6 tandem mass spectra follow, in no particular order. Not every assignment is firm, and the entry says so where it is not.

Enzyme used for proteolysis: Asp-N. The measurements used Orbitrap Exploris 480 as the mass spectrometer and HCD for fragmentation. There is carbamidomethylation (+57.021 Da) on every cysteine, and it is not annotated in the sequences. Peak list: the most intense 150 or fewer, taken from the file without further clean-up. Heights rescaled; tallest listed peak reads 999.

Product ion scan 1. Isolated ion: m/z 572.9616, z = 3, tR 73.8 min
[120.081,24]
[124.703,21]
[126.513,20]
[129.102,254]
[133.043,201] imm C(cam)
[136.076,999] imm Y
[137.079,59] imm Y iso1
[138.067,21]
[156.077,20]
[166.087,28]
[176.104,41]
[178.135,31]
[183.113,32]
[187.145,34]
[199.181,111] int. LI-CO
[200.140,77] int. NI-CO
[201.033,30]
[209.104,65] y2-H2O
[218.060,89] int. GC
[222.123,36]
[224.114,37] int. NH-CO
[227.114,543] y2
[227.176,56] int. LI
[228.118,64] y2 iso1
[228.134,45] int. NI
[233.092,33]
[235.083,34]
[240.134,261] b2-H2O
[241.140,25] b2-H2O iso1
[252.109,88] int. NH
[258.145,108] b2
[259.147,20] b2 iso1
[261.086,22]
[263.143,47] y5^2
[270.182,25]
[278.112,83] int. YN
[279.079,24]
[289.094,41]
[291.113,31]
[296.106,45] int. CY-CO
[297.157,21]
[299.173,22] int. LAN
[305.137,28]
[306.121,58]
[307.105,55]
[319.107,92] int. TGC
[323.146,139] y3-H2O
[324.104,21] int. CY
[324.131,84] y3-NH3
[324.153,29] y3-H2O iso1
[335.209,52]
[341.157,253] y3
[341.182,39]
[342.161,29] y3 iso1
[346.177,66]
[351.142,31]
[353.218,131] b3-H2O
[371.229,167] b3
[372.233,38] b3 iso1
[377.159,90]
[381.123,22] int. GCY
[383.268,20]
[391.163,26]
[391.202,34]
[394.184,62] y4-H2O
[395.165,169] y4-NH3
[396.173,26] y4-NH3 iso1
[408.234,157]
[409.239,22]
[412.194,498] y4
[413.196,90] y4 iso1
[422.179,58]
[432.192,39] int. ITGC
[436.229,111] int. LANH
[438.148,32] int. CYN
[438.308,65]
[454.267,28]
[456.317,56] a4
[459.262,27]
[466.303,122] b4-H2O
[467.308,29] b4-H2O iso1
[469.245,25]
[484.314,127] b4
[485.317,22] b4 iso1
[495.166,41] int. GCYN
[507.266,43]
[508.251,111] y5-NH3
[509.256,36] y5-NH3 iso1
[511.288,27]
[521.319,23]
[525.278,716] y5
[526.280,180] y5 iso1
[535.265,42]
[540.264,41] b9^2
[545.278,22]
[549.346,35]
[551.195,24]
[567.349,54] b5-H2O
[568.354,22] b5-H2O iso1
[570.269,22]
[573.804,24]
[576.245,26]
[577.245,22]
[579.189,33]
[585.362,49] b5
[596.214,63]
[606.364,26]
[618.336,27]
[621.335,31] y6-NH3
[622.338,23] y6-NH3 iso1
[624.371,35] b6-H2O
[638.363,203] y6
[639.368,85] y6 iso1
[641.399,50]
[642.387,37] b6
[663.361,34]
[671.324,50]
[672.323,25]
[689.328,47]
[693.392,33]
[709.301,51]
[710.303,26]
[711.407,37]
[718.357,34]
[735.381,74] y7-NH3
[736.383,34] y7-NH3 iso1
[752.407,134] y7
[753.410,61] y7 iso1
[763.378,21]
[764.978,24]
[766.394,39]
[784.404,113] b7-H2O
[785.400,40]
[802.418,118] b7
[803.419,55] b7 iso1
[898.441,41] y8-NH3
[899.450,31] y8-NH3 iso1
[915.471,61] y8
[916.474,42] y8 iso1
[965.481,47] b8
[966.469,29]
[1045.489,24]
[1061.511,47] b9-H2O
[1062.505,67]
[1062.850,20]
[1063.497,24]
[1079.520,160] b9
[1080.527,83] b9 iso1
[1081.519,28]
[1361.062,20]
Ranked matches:
1. EKLITGCYNILANHA (99%)
Precursor neutral mass: 1715.863 Da
Cleavage: one end was not made by the enzyme

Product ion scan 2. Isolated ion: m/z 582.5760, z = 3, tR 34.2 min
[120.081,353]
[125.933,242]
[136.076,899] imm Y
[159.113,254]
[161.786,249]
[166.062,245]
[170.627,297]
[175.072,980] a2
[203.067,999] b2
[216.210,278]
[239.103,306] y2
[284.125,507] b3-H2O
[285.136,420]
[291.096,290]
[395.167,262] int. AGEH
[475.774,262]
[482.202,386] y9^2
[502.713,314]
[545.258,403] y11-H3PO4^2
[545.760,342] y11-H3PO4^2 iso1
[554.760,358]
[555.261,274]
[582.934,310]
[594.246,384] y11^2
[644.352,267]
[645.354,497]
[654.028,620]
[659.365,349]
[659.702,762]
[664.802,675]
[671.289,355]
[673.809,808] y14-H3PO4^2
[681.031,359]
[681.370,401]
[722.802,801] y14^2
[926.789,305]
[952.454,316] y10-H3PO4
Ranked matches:
1. DSVAGEHSVS[Phospho]GRSSAYG (30%)
2. DSVAGEHSVSGRSS[Phospho]AYG (20%)
3. DSVAGEHS[Phospho]VSGRSSAYG (20%)
4. DSVAGEHSVSGRS[Phospho]SAYG (20%)
Precursor neutral mass: 1744.706 Da

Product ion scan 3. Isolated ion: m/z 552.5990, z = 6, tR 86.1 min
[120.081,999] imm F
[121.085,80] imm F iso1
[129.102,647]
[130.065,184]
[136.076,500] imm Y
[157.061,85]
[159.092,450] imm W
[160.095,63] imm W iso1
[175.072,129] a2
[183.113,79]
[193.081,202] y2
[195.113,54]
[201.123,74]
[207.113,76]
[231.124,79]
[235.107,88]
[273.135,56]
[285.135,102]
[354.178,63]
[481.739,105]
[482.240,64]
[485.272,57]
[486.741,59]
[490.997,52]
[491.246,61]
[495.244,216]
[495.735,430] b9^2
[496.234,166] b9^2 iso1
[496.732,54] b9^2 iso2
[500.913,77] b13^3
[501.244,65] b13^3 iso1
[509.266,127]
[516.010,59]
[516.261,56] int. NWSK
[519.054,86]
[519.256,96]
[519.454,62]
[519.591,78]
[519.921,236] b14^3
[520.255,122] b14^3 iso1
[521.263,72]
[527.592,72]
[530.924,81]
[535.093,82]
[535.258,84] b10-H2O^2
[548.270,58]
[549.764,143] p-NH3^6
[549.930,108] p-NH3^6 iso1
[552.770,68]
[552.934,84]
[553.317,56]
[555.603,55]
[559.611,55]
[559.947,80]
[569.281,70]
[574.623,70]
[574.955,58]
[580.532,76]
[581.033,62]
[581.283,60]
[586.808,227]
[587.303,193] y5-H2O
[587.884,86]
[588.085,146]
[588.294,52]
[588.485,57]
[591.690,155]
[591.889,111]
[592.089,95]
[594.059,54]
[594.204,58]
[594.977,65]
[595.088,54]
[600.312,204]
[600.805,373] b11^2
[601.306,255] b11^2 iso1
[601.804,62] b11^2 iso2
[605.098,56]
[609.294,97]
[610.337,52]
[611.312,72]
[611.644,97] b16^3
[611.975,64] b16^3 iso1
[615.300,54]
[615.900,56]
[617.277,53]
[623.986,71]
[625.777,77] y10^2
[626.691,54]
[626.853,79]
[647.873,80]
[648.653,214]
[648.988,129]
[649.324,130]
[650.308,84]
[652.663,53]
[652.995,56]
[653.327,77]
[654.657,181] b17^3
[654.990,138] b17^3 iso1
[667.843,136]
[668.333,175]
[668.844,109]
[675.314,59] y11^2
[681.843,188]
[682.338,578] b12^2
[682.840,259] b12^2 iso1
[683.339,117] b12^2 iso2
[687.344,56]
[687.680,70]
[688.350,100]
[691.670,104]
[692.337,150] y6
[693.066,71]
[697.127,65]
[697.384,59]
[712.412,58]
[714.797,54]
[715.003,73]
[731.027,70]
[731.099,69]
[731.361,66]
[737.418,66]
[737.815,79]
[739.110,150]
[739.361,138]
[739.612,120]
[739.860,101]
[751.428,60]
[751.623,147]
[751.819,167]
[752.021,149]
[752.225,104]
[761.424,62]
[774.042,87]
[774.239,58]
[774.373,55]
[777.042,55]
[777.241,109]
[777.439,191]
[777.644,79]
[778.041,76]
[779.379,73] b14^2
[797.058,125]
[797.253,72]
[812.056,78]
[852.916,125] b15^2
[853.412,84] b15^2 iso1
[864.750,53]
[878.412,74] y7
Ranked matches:
1. DSN[Deamidated]SRRATTPLYHGFKEVEENWSKHFSS (75%)
Precursor neutral mass: 3309.550 Da

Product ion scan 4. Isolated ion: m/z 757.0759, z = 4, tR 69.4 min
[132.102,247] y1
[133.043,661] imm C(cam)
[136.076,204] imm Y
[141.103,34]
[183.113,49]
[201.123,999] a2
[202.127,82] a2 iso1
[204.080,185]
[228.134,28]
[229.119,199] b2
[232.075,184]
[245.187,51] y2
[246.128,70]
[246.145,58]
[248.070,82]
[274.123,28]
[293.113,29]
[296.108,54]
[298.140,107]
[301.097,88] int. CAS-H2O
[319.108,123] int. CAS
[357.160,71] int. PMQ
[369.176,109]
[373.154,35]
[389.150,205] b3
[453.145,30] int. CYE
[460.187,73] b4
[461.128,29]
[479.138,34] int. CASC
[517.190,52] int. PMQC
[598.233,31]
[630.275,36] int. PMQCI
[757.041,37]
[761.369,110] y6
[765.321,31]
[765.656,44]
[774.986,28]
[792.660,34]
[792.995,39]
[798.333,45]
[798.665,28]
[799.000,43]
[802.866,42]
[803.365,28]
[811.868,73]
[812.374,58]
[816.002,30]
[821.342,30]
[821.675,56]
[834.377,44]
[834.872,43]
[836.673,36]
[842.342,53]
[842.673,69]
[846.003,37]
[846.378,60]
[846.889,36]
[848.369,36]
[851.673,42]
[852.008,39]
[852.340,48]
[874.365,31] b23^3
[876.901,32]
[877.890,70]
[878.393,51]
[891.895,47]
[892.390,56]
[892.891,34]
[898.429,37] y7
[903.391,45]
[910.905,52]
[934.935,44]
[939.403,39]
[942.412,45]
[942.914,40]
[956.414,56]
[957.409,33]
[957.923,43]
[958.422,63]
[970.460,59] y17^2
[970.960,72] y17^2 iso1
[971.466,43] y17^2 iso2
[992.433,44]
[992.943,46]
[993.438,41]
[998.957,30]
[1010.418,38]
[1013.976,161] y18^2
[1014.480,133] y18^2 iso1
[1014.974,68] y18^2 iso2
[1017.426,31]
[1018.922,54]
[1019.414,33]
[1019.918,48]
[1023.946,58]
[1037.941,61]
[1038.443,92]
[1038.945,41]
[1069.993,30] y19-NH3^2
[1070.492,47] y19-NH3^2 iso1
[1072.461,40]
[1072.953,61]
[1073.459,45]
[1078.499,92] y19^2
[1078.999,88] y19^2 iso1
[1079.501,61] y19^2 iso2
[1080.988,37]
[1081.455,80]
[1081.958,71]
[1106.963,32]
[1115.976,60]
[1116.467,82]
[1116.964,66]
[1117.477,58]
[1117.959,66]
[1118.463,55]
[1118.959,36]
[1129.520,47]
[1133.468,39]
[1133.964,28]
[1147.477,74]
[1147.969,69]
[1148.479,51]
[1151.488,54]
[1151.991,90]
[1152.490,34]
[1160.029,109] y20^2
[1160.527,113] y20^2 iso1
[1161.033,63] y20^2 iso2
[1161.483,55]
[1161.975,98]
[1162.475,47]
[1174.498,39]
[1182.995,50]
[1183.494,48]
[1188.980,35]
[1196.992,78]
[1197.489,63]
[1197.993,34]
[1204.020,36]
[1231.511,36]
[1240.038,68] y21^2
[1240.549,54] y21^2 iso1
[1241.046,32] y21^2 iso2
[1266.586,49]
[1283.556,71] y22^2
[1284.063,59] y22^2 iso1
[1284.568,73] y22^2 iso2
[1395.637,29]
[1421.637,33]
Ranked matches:
1. DLCASCYESGATTTRHTTDHPMQCIL (99%)
Precursor neutral mass: 3024.274 Da
Cleavage: one end was not made by the enzyme

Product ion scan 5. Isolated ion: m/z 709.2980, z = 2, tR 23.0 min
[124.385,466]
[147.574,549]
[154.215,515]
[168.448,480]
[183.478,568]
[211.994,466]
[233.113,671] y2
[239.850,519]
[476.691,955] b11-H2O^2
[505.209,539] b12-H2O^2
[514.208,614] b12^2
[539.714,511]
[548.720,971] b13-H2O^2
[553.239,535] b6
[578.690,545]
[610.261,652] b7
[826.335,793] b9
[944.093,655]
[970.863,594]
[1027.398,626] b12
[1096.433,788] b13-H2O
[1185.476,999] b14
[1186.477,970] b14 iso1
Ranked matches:
1. DHGGSVGSESGGSAVD (90%)
Precursor neutral mass: 1416.581 Da
Cleavage: one end was not made by the enzyme

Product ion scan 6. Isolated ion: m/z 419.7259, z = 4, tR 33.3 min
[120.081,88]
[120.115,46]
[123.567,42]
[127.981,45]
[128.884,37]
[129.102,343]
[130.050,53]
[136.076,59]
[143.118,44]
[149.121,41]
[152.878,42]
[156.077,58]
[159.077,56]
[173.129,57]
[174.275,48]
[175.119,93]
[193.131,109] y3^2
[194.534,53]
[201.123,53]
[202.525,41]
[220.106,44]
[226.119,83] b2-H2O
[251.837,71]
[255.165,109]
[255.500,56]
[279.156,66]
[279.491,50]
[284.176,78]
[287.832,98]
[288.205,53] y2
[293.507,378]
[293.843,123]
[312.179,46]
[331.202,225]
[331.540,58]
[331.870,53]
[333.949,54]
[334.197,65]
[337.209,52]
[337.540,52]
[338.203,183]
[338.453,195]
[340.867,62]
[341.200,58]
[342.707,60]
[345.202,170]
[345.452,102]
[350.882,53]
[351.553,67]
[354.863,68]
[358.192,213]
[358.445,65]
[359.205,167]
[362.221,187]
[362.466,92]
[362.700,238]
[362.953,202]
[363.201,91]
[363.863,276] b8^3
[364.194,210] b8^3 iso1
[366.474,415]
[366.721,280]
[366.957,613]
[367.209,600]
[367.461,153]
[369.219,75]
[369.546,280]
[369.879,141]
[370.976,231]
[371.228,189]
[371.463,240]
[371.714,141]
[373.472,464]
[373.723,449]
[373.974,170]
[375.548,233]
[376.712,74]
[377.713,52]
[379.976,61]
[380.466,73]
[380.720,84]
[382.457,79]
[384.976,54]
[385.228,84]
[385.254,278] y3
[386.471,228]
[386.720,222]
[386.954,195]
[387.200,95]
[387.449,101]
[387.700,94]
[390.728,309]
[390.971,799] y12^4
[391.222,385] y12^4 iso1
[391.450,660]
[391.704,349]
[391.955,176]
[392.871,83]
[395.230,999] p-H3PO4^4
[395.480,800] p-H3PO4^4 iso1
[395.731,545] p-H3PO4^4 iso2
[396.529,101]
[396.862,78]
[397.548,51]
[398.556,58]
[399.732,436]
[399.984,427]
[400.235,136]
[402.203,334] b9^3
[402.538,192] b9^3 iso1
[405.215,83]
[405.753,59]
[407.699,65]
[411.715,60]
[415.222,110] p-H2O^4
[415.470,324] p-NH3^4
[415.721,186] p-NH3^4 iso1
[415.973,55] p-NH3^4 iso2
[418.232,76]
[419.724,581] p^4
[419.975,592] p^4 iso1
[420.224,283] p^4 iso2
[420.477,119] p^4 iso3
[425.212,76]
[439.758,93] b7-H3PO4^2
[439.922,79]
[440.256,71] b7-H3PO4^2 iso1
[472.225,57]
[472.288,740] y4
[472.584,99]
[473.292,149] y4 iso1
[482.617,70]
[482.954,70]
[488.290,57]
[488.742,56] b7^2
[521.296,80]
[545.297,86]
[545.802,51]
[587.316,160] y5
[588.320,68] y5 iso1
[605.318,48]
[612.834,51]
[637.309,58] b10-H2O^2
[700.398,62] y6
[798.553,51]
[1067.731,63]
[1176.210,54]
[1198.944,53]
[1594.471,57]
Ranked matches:
1. DKRPRRS[Phospho]LDSPRL (55%)
Precursor neutral mass: 1674.874 Da